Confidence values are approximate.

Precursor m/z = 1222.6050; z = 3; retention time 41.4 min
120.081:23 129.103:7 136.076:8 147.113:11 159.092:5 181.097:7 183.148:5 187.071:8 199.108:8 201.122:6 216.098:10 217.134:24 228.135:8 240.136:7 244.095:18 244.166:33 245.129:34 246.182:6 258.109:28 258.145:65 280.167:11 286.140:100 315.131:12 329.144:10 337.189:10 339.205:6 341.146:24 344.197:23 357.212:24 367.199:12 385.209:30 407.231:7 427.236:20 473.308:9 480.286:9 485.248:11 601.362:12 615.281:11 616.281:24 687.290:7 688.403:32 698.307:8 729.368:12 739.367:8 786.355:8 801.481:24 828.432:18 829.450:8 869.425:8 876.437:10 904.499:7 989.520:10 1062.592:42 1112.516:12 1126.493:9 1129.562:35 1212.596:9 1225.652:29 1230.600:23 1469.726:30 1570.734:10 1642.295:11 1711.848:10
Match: N[+0.9840]GIVPFVTVFHWDTPQDLEDEYGGFLSQNIVK - strong, 85%
Monoisotopic mass: 3664.7726 Da
Intensity explained: 62%
Bond coverage: 13 of 31
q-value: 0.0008
Residues whose order the peaks leave open: N1-I3, P5-T8, V9-P15, Q16-E19, D20-E21, G23-F25, N29-I30
Annotation:
120.081 23 imm(F)
129.103 7 y(1)-H2O
136.076 8 imm(Y)
147.113 11 y(1)
159.092 5 imm(W)
181.097 7 int TP-H2O
183.148 5 ?
187.071 8 ?
199.108 8 int TP
201.122 6 int VT
216.098 10 int SQ
217.134 24 int PF-CO
228.135 8 int NI
240.136 7 ?
244.095 18 int QD
244.166 33 ?
245.129 34 int PF
246.182 6 y(2)
258.109 28 ?
258.145 65 a(3)
280.167 11 ?
286.140 100 b(3)
315.131 12 ?
329.144 10 ?
337.189 10 ?
339.205 6 ?
341.146 24 int PQD
344.197 23 int VPF
357.212 24 a(4)
367.199 12 b(4)-H2O
385.209 30 b(4)
407.231 7 ?
427.236 20 ?
473.308 9 y(4)
480.286 9 ?
485.248 11 int TVFH
601.362 12 y(5)
615.281 11 ?
616.281 24 ?
687.290 7 ?
688.403 32 y(6)
698.307 8 ?
729.368 12 ?
739.367 8 ?
786.355 8 ?
801.481 24 y(7)
828.432 18 ?
829.450 8 b(8)
869.425 8 ?
876.437 10 ?
904.499 7 ?
989.520 10 ?
1062.592 42 y(10)
1112.516 12 ?
1126.493 9 ?
1129.562 35 ?
1212.596 9 ?
1225.652 29 y(11)
1230.600 23 ?
1469.726 30 y(13)
1570.734 10 ?
1642.295 11 ?
1711.848 10 b(15)

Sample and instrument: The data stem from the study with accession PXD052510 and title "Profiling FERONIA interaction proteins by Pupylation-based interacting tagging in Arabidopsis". Derived from Arabidopsis thaliana. The sample: strain: Col-0; extract: anti-FLAG immunoprecipitation of pupylated proteins. Proteolytic enzyme: trypsin. Fragmentation was carried out by HCD, with Orbitrap Fusion Lumos as the instrument.